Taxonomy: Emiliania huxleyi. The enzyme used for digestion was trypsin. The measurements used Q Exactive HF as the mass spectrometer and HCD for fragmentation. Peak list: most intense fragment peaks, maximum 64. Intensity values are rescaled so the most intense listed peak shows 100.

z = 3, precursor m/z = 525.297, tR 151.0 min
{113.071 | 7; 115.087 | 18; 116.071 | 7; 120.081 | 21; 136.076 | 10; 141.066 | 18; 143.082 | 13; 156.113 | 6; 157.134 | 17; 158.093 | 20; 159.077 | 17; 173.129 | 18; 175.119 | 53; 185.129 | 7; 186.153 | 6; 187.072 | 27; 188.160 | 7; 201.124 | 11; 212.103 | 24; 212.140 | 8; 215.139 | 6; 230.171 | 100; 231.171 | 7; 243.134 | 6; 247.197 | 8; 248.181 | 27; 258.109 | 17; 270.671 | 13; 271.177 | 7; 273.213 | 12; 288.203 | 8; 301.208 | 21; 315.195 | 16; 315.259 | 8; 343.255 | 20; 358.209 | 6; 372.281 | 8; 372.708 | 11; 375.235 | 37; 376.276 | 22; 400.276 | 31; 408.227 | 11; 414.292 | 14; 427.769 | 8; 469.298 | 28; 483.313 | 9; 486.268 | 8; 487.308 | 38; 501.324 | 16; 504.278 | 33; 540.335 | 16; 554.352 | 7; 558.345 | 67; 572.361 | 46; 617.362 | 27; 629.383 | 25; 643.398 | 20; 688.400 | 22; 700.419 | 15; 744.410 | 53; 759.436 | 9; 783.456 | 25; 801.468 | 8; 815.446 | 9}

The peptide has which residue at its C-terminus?
That is arginine (R).

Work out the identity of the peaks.
y1 at 175.119, y2 at 288.203, y3 at 375.235, y4 at 504.278, y5 at 617.362, y6 at 688.400, y7 at 759.436, b1 at 301.208, b2 at 400.276, b3 at 487.308, b4 at 558.345, b5 at 629.383, b6 at 744.410, b7 at 815.446, y1-NH3 at 158.093, y2-NH3 at 271.177, y3-NH3 at 358.209, y4-H2O at 486.268, b3-H2O at 469.298, b4-H2O at 540.335, a1 at 273.213, a2 at 372.281, AA-CO internal at 115.087, SA-H2O internal at 141.066, AA internal at 143.082, AL-CO internal at 157.134, SA internal at 159.077, SL-CO internal at 173.129, AL internal at 185.129, AD internal at 187.072, SL internal at 201.124, LE-CO internal at 215.139, LE internal at 243.134, AAD internal at 258.109, tag ion at 230.171

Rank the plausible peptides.
[TMT6plex]-AVSAADAAALESLR - very strong

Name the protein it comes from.
Tic110 (Tic110, R1ELU4), residues 512 to 525 (shared; other genes: 1).